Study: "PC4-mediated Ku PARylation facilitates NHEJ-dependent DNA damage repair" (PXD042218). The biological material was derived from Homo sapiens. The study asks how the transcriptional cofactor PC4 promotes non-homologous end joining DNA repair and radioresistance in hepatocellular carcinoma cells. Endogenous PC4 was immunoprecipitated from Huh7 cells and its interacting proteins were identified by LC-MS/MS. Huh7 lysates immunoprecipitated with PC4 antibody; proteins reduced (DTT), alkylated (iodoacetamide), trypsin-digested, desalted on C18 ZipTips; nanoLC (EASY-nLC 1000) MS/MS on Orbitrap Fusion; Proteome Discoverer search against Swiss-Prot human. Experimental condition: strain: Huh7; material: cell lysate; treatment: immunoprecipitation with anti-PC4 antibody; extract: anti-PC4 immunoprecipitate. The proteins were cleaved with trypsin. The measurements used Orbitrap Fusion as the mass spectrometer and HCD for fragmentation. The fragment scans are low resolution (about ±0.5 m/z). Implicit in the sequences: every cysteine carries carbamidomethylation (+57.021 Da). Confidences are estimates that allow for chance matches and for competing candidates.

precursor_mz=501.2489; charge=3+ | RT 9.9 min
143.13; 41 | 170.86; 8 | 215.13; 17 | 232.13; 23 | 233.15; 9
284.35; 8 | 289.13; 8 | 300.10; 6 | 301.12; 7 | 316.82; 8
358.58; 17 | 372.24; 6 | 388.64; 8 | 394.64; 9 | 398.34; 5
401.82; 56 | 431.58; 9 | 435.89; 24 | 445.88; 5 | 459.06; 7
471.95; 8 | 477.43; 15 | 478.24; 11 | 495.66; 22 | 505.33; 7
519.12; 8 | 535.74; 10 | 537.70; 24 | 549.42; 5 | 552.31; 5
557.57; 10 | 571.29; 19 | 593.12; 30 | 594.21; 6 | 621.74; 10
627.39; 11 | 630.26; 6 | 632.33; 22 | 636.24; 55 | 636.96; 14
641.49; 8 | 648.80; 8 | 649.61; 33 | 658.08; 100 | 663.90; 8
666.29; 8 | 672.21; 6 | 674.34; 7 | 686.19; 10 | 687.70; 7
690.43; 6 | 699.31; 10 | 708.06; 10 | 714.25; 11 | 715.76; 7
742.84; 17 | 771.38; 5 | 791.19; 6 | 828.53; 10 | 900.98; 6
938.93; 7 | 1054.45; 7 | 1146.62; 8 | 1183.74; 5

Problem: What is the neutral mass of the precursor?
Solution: 1500.725 Da [(m/z − 1.00728) × 3].

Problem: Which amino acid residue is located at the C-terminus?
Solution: That is arginine (R).

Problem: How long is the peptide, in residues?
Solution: 13 amino acid residues.

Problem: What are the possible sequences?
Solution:
#1 AVEERERAEAEGR: 0.99

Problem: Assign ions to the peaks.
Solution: a2 at 143.13 | y2-NH3 or b4++ at 215.13 | y2 at 232.13 | b3 at 300.10 | y6++ at 316.82 | y9+++ at 358.58 | y7++ at 394.64 | y10+++ at 401.82 | b7++ at 435.89 | p-H2O+++ at 495.66 | b9++ at 535.74 | y9++ at 537.70 | b10++ at 571.29 | y6 at 632.33 | b11++ at 636.24 | y11++ at 666.29 | b6 at 714.25 | y12++ at 715.76 | y7-NH3 at 771.38

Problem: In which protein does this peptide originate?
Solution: Myosin-14 (MYH14, Q7Z406), residues 1484 to 1496.